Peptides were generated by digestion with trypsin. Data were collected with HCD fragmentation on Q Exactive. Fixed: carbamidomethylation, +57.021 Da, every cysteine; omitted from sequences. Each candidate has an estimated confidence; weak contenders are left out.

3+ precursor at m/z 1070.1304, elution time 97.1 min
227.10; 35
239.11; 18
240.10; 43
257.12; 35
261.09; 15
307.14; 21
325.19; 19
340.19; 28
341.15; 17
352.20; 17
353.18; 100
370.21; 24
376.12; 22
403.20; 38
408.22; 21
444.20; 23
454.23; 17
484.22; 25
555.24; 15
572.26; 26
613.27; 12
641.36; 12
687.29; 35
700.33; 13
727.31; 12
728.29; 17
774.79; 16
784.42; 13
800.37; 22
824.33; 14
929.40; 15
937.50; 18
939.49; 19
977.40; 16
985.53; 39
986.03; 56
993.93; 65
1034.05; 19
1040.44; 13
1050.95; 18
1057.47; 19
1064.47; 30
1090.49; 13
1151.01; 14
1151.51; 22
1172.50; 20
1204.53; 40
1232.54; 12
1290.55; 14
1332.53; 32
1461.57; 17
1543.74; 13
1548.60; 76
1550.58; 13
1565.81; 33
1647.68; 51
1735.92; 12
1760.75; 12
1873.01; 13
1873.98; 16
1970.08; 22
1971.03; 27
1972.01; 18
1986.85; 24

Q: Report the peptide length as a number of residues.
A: It contains 26 residues.

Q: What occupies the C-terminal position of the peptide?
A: Lysine [K].

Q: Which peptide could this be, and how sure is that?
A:
- QQLMEDYSINPEIVSECDQEIDQHCK (secure)

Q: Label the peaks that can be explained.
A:
* 227.10 = int. PE
* 239.11 = b2-H2O
* 240.10 = b2-NH3
* 257.12 = b2
* 261.09 = int. ME
* 307.14 = y2
* 325.19 = int. INP
* 340.19 = int. PEI
* 341.15 = int. NPE
* 352.20 = b3-H2O
* 353.18 = b3-NH3
* 370.21 = b3
* 376.12 = int. MED
* 444.20 = y3
* 454.23 = int. INPE
* 484.22 = b4-NH3
* 555.24 = y4-NH3
* 572.26 = y4
* 613.27 = b5-NH3
* 687.29 = y5
* 727.31 = b6-H2O
* 728.29 = b6-NH3
* 800.37 = y6
* 824.33 = y13++
* 929.40 = y7
* 977.40 = b8-H2O
* 993.93 = y16++
* 1040.44 = y8-NH3
* 1050.95 = y17++
* 1057.47 = y8
* 1064.47 = prec-NH3+++
* 1090.49 = b9-H2O
* 1151.01 = y19++
* 1151.51 = y19++ iso1
* 1172.50 = y9
* 1204.53 = b10-H2O
* 1232.54 = y20++
* 1332.53 = y10
* 1461.57 = y11
* 1548.60 = y12
* 1647.68 = y13
* 1760.75 = y14
* 1986.85 = y16

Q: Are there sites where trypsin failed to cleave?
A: No missed cleavages.

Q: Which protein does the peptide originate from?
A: Golgi apparatus protein 1 (NEMVEDRAFT_v1g81294, A7RHA9), residues 320 to 345.

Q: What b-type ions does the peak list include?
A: b2 and b3.

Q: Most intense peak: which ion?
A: m/z 353.18 is b3-NH3: the first 3 residues (QQL), charge 1+ after loss of ammonia.